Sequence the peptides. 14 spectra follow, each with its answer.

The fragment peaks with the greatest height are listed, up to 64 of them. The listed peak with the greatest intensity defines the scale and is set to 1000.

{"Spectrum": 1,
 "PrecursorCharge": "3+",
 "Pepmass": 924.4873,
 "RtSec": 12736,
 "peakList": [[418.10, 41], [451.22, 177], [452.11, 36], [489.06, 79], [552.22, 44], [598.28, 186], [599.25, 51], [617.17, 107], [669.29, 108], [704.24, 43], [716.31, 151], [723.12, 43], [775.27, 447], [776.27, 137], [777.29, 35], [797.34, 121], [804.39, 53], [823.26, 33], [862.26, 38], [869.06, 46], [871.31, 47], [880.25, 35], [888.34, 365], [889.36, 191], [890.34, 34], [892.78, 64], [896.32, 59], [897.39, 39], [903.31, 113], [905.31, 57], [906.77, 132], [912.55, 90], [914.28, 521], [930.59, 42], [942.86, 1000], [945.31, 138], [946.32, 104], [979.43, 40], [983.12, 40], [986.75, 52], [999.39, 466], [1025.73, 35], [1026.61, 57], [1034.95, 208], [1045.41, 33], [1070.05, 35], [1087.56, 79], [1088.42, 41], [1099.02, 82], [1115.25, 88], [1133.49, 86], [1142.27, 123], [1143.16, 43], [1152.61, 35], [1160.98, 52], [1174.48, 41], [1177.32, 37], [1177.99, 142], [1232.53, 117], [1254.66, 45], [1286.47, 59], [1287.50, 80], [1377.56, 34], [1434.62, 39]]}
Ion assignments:
  451.22 y1
  598.28 y2
  669.29 y3
  797.34 y4
  896.32 y5
  1174.48 y7
  1287.50 y8
  914.28 y13++
  942.86 y14++
  999.39 y15++
  1034.95 y16++
  1099.02 y17++
  1142.27 y18++
  1177.99 y19++
  418.10 b3
  489.06 b4
  704.24 b6
  775.27 b7
  888.34 b8
  945.31 b9
  1254.66 b12
  1087.56 b20++
  1160.98 b21++
  871.31 b8-NH3
  1133.49 y18-NH3++ or y18-H2O++
  452.11 y1 M+1
  599.25 y2 M+1
  776.27 b7 M+1
  889.36 b8 M+1
  897.39 y5 M+1
  946.32 b9 M+1
First choice: (+42.01)-M(+15.99)EVASQALGPLVTELYDVQAFK(+304.21), probability 0.99
PTMs: acetylation on the N-terminus, oxidation on M1 and a TMTpro tag on K22 | Matched intensity: 74% | Residues the ladder does not order: M1-V3, P10-V12, T13-E14, Y16-D17

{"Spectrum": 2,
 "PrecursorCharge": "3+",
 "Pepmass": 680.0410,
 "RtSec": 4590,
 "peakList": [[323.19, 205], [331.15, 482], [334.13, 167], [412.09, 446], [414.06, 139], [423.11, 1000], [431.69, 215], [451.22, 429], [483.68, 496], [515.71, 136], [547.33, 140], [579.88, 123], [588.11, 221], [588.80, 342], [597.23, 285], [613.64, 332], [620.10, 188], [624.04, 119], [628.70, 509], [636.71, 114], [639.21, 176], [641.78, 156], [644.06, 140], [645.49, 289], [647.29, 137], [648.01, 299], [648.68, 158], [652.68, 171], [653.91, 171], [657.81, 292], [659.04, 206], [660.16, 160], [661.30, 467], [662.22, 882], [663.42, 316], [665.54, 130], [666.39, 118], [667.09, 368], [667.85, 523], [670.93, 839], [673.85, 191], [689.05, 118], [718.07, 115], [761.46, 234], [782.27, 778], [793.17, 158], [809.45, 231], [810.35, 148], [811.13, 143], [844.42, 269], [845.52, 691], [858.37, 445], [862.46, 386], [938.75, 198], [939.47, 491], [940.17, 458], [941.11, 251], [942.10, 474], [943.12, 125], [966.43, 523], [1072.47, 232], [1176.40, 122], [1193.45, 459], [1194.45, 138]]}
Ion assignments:
  451.22 y1
  661.30 y3
  331.15 y3++
  845.52 y5
  515.71 y7++
  628.70 y9++
  782.27 b4
  1193.45 b8
  597.23 b8++
  636.71 b9-H2O++
  1194.45 b8 M+1
First choice: (+304.21)-DQSFPEGQPSPLK(+304.21), probability 0.99
PTMs: a TMTpro tag on the N-terminus and a TMTpro tag on K13 | Matched intensity: 23% | Residues the ladder does not order: D1-F4, P5-E6, G7-Q8, P9-S10, P11-L12

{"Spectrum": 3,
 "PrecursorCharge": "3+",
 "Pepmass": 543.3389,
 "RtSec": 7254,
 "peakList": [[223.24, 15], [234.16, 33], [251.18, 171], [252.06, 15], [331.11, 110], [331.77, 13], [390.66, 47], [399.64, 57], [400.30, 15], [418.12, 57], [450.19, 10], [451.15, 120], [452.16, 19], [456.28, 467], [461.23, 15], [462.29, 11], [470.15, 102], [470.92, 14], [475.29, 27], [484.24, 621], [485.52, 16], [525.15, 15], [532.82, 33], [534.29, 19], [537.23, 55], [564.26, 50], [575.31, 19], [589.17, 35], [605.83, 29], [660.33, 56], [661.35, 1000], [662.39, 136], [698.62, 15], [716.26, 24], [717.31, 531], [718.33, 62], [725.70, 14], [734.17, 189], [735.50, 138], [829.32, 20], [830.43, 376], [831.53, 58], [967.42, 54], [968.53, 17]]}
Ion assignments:
  451.15 y1
  564.26 y2
  661.35 y3
  331.11 y3++
  399.64 y4++
  456.28 y5++
  605.83 y8++
  418.12 b1
  717.31 b4
  830.43 b5
  967.42 b6
  484.24 b6++
  532.82 b7++
  589.17 b8++
  390.66 y4-H2O++
  475.29 b6-H2O++
  537.23 prec-H2O+++
  452.16 y1 M+1
  662.39 y3 M+1
  718.33 b4 M+1
  831.53 b5 M+1
  968.53 b6 M+1
First choice: (+304.21)-LPSDLHPIK(+304.21), probability 0.99
PTMs: a TMTpro tag on the N-terminus and a TMTpro tag on K9 | Matched intensity: 81% | Residues the ladder does not order: P2-D4

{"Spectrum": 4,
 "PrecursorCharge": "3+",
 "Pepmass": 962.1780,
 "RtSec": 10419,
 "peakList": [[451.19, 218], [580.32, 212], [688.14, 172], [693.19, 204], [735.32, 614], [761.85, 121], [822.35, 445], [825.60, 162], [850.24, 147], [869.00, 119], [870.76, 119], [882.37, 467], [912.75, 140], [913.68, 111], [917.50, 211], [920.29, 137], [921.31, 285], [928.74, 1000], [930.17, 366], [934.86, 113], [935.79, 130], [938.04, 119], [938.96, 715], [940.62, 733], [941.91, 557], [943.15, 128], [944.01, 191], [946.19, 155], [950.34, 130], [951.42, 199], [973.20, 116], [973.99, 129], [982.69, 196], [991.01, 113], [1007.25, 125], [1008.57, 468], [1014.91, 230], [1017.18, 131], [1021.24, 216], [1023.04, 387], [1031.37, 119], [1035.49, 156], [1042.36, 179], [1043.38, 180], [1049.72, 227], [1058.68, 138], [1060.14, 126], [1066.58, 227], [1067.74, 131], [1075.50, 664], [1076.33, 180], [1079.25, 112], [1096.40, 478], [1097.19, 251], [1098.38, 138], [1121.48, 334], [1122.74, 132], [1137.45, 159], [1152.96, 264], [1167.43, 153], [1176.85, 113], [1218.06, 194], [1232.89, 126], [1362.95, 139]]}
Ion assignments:
  451.19 y1
  580.32 y2
  693.19 y3
  822.35 y4
  921.31 y5
  1008.57 y6
  1121.48 y7
  1075.50 y16++
  1232.89 y19++
  735.32 b4
  1167.43 b8
  688.14 b10++
  761.85 b11++
  882.37 b13++
  938.96 b14++
  982.69 b15++
  1096.40 b17++
  1152.96 b18++
  1023.04 b16-H2O++
  1066.58 b7 or y16-H2O++
First choice: (+304.21)-DSLDPSFTHAM(+15.99)QLLSVEIEK(+304.21), probability 0.99
PTMs: a TMTpro tag on the N-terminus, oxidation on M11 and a TMTpro tag on K20 | Matched intensity: 44% | Residues the ladder does not order: S2-D4, P5-T8, H9-A10, Q12-L13

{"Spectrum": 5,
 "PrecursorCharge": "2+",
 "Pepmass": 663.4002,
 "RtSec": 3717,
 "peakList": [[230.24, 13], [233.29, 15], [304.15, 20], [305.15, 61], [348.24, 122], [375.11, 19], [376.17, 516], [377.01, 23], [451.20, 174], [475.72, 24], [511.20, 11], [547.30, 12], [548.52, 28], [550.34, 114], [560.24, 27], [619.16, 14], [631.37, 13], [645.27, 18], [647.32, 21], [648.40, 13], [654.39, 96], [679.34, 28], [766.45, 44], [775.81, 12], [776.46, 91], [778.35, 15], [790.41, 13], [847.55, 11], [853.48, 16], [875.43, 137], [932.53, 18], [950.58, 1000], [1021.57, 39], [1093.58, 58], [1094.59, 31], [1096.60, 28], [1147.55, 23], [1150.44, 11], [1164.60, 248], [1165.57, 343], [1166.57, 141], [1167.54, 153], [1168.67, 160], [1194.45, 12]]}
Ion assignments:
  451.20 y1
  550.34 y2
  679.34 y3
  766.45 y4
  950.58 y6
  475.72 y6++
  376.17 b1
  560.24 b3
  647.32 b4
  776.46 b5
  875.43 b6
  932.53 y6-H2O
  348.24 a1
  654.39 prec-H2O++
  377.01 b1 M+1
First choice: (+304.21)-APSSEVK(+304.21), probability 0.99
PTMs: a TMTpro tag on the N-terminus and a TMTpro tag on K7 | Matched intensity: 61% | Residues the ladder does not order: P2-S3

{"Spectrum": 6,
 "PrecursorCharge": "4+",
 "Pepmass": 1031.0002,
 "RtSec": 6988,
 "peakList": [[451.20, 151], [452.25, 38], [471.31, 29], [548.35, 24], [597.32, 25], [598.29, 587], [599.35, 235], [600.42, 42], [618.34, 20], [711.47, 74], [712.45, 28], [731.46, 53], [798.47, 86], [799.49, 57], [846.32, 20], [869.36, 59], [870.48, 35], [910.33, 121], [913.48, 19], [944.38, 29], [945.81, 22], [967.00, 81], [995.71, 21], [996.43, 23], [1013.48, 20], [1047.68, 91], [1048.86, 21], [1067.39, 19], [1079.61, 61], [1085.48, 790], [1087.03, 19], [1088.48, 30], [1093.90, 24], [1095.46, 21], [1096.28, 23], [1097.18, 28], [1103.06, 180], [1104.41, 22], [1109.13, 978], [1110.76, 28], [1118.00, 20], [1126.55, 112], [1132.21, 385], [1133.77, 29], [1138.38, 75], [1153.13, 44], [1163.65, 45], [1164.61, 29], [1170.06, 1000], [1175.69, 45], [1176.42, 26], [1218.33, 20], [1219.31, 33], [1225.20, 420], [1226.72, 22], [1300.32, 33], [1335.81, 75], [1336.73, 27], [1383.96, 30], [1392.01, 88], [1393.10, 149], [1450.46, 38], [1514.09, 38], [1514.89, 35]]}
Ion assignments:
  451.20 y1
  598.29 y2
  711.47 y3
  798.47 y4
  1095.46 y17++
  618.34 b4
  731.46 b5
  944.38 b8
  910.33 b15++
  1392.01 b24++
  1079.61 y7-NH3
  452.25 y1 M+1
  599.35 y2 M+1
  712.45 y3 M+1
  799.49 y4 M+1
First choice: (+304.21)-AGNALGGVDNEEEEELGDEAM(+15.99)M(+15.99)ALDQNLASLFK(+304.21), probability 0.90
PTMs: a TMTpro tag on the N-terminus, oxidation on M21, oxidation on M22 and a TMTpro tag on K33 | Matched intensity: 23% | Residues the ladder does not order: A1-A4, G6-V8, D9-E15, G17-L24, D25-A29

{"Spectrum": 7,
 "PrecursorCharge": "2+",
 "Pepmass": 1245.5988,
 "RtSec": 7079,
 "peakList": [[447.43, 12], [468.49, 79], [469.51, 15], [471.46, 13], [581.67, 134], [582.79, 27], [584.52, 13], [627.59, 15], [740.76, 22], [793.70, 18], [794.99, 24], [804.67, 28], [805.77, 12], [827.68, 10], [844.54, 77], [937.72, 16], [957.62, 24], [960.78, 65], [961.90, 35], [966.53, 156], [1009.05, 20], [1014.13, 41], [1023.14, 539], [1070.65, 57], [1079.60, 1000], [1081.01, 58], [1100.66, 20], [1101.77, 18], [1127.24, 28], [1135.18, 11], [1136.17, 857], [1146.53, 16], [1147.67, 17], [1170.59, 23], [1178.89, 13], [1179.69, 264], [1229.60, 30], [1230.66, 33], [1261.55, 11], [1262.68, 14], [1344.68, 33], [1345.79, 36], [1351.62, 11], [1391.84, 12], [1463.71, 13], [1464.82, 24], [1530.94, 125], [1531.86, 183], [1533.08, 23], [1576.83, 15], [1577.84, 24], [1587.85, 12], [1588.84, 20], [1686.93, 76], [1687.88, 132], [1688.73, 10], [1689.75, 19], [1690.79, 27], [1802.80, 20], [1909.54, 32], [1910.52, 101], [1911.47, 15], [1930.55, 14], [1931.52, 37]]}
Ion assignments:
  447.43 y4
  804.67 y7
  960.78 y9
  468.49 b1
  581.67 b2
  1100.66 b7
  1229.60 b8
  1344.68 b9
  1530.94 b10
  1686.93 b12
  469.51 b1 M+1
  582.79 b2 M+1
  805.77 y7 M+1
  961.90 y9 M+1
First choice: (+304.21)-YLPDGSYEDWGVDELIISD, probability 0.90
PTMs: a TMTpro tag on the N-terminus | Matched intensity: 14% | Residues the ladder does not order: P3-Y7, G11-V12, D13-L15, I16-D19

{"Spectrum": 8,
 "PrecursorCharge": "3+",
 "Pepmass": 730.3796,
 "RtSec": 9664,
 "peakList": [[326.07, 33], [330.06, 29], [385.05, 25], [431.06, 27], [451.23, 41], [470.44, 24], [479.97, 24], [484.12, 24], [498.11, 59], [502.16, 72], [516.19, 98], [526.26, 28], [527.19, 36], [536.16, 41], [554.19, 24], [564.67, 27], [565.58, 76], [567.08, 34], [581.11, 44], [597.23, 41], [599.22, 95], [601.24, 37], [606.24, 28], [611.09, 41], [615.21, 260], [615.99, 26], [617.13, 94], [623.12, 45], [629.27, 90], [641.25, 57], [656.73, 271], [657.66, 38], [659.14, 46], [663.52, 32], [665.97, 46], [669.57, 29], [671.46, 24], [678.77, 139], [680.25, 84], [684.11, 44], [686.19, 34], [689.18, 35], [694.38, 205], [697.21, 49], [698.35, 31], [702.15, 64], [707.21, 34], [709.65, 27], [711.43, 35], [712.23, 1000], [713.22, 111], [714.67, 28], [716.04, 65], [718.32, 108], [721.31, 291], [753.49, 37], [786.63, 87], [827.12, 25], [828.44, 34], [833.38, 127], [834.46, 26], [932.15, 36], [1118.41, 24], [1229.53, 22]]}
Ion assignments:
  536.16 y4
  623.12 y5
  833.38 y7
  1118.41 y10
  694.38 b3
  629.27 b8++
  678.77 b9++
  606.24 y5-NH3
  718.32 y6-H2O or b10-H2O++
  834.46 y7 M+1
First choice: (+304.21)-QM(+15.99)NYTIGEVPISFVDR, probability 0.90
PTMs: a TMTpro tag on the N-terminus and oxidation on M2 | Matched intensity: 17% | Residues the ladder does not order: Q1-N3, Y4-I6, G7-E8, P10-I11, F13-R16

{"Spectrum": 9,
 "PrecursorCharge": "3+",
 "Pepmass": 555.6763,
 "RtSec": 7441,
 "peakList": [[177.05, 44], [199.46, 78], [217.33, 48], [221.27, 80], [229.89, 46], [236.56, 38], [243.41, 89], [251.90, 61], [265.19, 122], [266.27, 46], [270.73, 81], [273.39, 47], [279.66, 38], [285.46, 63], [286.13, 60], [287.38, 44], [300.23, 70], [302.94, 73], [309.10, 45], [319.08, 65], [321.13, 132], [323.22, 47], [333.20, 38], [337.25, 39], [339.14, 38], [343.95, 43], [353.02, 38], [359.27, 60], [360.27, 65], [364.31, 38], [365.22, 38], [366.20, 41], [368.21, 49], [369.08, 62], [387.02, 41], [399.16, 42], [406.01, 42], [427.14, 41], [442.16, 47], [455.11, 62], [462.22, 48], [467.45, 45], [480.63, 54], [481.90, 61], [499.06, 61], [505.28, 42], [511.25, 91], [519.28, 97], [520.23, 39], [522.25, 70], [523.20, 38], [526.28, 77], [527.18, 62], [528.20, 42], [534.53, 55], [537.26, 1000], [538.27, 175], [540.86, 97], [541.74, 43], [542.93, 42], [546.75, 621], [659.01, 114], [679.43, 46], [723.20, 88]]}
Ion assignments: -
First choice: (+304.21)-HVGALTQLVGPLR, probability 0.85
PTMs: a TMTpro tag on the N-terminus | Matched intensity: 0% | Residues the ladder does not order: H1-R13

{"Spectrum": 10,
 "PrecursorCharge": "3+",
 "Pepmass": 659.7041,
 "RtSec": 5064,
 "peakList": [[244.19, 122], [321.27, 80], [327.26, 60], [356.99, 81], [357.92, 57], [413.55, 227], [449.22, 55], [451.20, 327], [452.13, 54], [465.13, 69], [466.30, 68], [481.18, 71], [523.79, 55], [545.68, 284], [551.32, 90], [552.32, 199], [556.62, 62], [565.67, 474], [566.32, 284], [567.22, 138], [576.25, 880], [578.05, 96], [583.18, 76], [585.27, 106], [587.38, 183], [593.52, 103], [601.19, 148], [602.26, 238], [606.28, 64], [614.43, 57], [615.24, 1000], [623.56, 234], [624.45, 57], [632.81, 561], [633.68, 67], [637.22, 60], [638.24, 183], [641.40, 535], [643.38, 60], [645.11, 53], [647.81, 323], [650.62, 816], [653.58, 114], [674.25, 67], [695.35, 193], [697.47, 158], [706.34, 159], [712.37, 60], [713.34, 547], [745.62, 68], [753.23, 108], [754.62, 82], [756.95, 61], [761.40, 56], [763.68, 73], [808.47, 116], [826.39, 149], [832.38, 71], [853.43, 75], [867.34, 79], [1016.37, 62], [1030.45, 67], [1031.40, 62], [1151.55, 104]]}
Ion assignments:
  451.20 y1
  566.32 y2
  713.34 y3
  826.39 y4
  449.22 y5++
  585.27 y8++
  695.35 b3
  808.47 b4
  1151.55 b8
  576.25 b8++
  632.81 b9++
  706.34 b10++
  697.47 b10-H2O++
  452.13 y1 M+1
  567.22 y2 M+1
First choice: (+304.21)-YNILGTNAIM(+15.99)DK(+304.21), probability 0.99
PTMs: a TMTpro tag on the N-terminus, oxidation on M10 and a TMTpro tag on K12 | Matched intensity: 34% | Residues the ladder does not order: Y1-I3, G5-N7

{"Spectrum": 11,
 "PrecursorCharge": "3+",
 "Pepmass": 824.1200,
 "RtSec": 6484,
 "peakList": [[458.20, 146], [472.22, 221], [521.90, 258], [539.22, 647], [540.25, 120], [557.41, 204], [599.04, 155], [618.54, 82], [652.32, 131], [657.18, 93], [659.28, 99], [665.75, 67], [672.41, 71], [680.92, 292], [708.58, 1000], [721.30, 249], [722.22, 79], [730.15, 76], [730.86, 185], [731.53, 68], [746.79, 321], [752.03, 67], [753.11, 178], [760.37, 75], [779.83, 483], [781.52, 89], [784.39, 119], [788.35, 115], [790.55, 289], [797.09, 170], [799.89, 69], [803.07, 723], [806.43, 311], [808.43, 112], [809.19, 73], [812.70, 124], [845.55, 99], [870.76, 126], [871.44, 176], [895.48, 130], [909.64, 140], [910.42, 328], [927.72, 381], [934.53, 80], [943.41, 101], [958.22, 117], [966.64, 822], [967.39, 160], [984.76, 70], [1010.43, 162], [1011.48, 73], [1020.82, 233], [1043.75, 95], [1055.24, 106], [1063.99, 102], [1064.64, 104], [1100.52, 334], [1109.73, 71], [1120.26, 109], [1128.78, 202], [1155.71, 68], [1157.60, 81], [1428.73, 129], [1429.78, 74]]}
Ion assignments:
  539.22 y5
  652.32 y6
  781.52 y7
  895.48 y8
  1010.43 y9
  1109.73 y10
  1428.73 y13
  659.28 b3
  806.43 b4
  943.41 b5
  472.22 b5++
  521.90 b6++
  557.41 b7++
  730.86 b10++
  845.55 b12++
  910.42 b13++
  966.64 b14++
  1043.75 b16++
  1100.52 b17++
  672.41 b9-H2O++
  779.83 b11-H2O++ or b11-NH3++
  788.35 b11++ or b4-H2O
  540.25 y5 M+1
  1011.48 y9 M+1
  1429.78 y13 M+1
First choice: (+304.21)-LLQFHVATM(+15.99)VDNELPGLPR, probability 0.99
PTMs: a TMTpro tag on the N-terminus and oxidation on M9 | Matched intensity: 44% | Residues the ladder does not order: L1-Q3, T8-M9, P15-G16, P18-R19

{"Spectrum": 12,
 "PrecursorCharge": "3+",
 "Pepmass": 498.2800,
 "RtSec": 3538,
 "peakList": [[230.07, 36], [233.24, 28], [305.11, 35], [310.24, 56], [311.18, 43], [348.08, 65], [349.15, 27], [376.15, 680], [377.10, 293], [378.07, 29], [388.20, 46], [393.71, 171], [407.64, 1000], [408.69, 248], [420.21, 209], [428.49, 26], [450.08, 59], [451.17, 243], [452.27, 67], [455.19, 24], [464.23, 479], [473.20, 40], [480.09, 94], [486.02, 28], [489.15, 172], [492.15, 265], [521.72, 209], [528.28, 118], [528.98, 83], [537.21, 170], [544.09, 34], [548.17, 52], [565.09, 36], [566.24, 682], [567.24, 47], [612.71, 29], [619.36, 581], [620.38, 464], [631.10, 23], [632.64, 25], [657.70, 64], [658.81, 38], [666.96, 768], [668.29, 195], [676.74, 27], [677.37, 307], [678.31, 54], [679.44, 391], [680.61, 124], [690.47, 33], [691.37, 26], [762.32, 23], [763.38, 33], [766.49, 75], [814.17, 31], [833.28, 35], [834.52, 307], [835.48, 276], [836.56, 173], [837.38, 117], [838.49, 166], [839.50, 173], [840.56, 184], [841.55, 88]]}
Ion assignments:
  451.17 y1
  566.24 y2
  679.44 y3
  473.20 y5++
  537.21 y6++
  420.21 b1
  677.37 b3
  407.64 b4++
  464.23 b5++
  521.72 b6++
  528.28 y6-H2O++
  452.27 y1 M+1
  567.24 y2 M+1
  678.31 b3 M+1
  680.61 y3 M+1
First choice: (+304.21)-DQEHLDK(+304.21), probability 0.99
PTMs: a TMTpro tag on the N-terminus and a TMTpro tag on K7 | Matched intensity: 39% | Residues the ladder does not order: none

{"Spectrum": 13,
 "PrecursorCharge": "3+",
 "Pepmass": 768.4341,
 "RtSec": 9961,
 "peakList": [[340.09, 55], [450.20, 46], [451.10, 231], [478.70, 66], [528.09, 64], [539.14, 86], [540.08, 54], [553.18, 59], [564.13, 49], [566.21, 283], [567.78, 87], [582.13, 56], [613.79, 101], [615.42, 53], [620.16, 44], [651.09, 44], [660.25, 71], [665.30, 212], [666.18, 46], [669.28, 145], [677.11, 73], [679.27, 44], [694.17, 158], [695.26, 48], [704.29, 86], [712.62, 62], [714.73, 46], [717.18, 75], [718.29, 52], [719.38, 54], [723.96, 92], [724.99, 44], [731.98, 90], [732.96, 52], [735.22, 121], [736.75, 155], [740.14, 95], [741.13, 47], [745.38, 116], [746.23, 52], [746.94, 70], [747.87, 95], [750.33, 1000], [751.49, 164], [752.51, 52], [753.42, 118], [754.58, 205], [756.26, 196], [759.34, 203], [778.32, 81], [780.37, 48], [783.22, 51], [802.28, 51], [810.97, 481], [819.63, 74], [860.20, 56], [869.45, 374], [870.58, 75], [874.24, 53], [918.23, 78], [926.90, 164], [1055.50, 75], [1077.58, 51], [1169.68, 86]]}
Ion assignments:
  451.10 y1
  566.21 y2
  665.30 y3
  778.32 y4
  1077.58 y7
  539.14 y7++
  567.78 y8++
  1055.50 b8
  1169.68 b9
  613.79 b10++
  869.45 b15++
  926.90 b16++
  754.58 b13-H2O++
  810.97 b14-H2O++
  666.18 y3 M+1
First choice: (+304.21)-AAFGSFAVNGPTTLVDK(+304.21), probability 0.90
PTMs: a TMTpro tag on the N-terminus and a TMTpro tag on K17 | Matched intensity: 35% | Residues the ladder does not order: A1-V8, P11-T13

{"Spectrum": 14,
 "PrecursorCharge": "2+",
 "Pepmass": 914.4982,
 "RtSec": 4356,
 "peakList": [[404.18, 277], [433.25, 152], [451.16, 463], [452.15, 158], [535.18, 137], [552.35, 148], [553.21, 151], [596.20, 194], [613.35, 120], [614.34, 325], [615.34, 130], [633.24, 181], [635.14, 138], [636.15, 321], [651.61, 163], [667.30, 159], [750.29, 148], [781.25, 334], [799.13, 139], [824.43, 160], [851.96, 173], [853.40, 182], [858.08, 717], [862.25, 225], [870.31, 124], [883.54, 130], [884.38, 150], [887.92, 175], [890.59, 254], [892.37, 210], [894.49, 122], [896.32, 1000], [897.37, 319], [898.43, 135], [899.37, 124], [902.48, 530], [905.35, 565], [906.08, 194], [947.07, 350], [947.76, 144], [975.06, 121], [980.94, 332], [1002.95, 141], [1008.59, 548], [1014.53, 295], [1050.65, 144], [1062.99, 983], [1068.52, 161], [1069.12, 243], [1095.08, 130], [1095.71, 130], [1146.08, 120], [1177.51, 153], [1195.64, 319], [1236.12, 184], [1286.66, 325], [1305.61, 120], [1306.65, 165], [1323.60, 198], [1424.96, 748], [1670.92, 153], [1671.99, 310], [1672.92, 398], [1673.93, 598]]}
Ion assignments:
  750.29 y6
  1195.64 y11
  1323.60 y12
  1424.96 y13
  404.18 b1
  892.37 b6
  1305.61 b10
  1306.65 y12-NH3
  633.24 b3 or y5-H2O
  1177.51 b9 or y11-H2O
  905.35 prec-H2O++
First choice: (+304.21)-VTQGTTSVVQSFNR, probability 0.99
PTMs: a TMTpro tag on the N-terminus | Matched intensity: 18% | Residues the ladder does not order: G4-T6, S7-V8, V9-Q10, S11-R14

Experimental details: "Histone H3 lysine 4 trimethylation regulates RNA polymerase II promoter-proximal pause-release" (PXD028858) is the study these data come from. The biological material was derived from Mus musculus. Experimental condition: strain: E14 embryonic stem cells, DPY30-mAID; material: cells; extract: immunoprecipitate; mixed conditions: vehicle (DMSO) 0 h and auxin 8 h; anti-RNA polymerase II and IgG control pull-downs. The proteins had been digested by trypsin. Precursors were fragmented using CID; instrument: Orbitrap Fusion Lumos. Low-resolution MS/MS; allow 0.5 m/z on fragment masses.